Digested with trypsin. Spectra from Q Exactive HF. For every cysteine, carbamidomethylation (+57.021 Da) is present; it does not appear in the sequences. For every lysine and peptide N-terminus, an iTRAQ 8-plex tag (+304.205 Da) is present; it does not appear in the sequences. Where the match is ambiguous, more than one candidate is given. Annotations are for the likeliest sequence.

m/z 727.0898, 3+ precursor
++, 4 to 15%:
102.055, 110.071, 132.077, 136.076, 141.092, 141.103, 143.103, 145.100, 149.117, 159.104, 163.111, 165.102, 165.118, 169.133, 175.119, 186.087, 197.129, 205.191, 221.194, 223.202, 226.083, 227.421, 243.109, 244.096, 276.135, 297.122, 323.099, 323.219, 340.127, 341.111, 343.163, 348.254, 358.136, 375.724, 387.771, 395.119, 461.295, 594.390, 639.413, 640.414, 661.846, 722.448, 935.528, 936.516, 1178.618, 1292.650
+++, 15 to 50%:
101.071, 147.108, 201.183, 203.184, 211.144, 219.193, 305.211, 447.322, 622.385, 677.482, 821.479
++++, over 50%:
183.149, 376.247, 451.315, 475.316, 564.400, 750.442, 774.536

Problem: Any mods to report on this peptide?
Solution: No modifications to list.

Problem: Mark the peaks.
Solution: 451.315 -> y1 +K, 564.400 -> y2 +L, 677.482 -> y3 +I, 774.536 -> y4 +P, 387.771 -> y4^2+, 376.247 -> b1 +A, 475.316 -> b2 +V, 622.385 -> b3 +F, 750.442 -> b4 +Q, 821.479 -> b5 +A, 935.528 -> b6 +N, 1292.650 -> b9 +QDN, 348.254 -> a1, 447.322 -> a2, 594.390 -> a3, 722.448 -> a4, 183.149 -> int LP-CO, 186.087 -> int AN, 211.144 -> int LP, 243.109 -> int NQ, 276.135 -> int FQ, 358.136 -> int NQD, 101.071 -> immonium Q, 305.211 -> whole tag

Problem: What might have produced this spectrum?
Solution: AVFQANQDNLPILK (firm)

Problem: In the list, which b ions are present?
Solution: b1, b2, b3, b4, b5, b6 and b9.

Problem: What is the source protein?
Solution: Sodium/potassium-transporting ATPase subunit alpha-1 (A0A8C2RUY5), residues 429 to 442 (shared; other genes: 6).